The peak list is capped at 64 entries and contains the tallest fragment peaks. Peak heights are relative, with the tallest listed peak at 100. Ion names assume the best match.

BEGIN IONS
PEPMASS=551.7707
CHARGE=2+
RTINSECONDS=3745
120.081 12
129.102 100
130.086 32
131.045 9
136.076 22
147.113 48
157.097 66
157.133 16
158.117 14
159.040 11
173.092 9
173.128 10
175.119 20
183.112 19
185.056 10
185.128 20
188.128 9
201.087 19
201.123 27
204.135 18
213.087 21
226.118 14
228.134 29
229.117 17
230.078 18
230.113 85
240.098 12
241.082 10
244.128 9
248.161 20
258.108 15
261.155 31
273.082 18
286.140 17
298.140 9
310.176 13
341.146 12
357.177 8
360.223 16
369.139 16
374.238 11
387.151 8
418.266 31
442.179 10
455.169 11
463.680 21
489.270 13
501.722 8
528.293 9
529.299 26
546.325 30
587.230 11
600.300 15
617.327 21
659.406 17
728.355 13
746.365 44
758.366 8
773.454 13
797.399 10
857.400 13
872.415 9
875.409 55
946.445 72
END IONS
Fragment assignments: 147.113 = y1, 261.155 = y2, 360.223 = y3, 489.270 = y4, 617.327 = y5, 746.365 = y6, 875.409 = y7, 946.445 = y8, 157.097 = b1, 228.134 = b2, 357.177 = b3, 130.086 = y1-NH3, 244.128 = y2-NH3, 600.300 = y5-NH3, 728.355 = y6-H2O, 857.400 = y7-H2O, 129.102 = a1, 173.092 = internal AE-CO, 201.087 = internal AE, 201.123 = internal EV-CO, 229.117 = internal EV, 230.113 = internal EQ-CO, 240.098 = internal EQ-H2O, 258.108 = internal EQ, 369.139 = internal EEQ-H2O, 387.151 = internal EEQ
Candidates, best first: {"[Carbamyl]-LAEEQEVNK": 0.99}
Formula: C45H75N13O19 | Precursor neutral mass: 1101.527 Da | Stretches of unproven order: none

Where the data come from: The sample under study is from Homo sapiens. Sample conditions: run type: fraction series; strain: HEK293; material: cells; dose: 250 µg peptide; fraction: 01. The proteins were cleaved with trypsin. Which fragmentation method? HCD.